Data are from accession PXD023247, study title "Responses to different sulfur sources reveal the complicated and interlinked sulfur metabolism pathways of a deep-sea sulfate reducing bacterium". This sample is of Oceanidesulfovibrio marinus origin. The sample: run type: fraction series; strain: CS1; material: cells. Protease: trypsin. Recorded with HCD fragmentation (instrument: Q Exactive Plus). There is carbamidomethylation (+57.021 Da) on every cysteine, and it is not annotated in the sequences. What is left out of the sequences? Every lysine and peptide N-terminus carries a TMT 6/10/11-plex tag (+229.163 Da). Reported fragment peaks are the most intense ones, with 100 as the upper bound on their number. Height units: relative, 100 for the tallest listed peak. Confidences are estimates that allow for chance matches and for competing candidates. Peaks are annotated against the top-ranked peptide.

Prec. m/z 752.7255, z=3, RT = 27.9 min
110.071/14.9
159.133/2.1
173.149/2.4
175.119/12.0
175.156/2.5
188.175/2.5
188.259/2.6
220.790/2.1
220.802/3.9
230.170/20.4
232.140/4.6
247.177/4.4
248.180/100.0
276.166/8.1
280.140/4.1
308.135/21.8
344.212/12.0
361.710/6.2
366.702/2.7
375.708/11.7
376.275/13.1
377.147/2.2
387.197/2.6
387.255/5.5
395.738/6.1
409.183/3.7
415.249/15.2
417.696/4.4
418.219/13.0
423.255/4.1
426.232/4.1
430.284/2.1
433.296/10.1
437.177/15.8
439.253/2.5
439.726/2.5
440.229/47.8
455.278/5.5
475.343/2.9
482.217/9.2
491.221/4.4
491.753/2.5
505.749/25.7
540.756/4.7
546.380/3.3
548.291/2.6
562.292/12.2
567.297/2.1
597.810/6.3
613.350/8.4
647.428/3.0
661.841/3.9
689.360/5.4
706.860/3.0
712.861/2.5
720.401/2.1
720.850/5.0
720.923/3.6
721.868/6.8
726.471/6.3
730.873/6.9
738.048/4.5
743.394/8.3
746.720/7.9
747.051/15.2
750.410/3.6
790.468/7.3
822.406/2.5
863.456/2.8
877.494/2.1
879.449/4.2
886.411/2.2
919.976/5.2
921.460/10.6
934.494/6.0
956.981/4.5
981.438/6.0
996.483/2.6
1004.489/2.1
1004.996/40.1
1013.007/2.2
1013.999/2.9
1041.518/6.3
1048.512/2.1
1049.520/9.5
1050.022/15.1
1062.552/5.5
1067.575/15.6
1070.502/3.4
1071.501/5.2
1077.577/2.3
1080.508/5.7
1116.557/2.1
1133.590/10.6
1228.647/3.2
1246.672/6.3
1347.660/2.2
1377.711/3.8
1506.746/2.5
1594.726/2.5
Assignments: 376.275 y1 +K, 475.343 y2 +V, 790.468 y5 +PAM[Oxidation], 395.738 y5 2+, 877.494 y6 +S, 439.253 y6 2+, 1077.577 y8 +AE, 981.438 b7, 1080.508 b8 +V, 726.471 y5-CH4SO, 746.720 parent-H2O 3+, 747.051 parent-NH3 3+, 230.170 whole tag
Candidate sequences:
1. DTTGM[Oxidation]TEVVAESPAM[Oxidation]VK (90%)
Mods: oxidation on M5 and oxidation on M15; Monoisotopic mass: 2255.1431 Da; Precursor error: +5.1 ppm; Intensity explained: 13%; Backbone bonds with an ion: 7 of 16; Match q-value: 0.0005; From protein: Sigma-54-dependent Fis family transcriptional regulator (DQK91_20225, A0A6P1ZF02); Position in protein: 158-174; Neutral mass: 2255.155 Da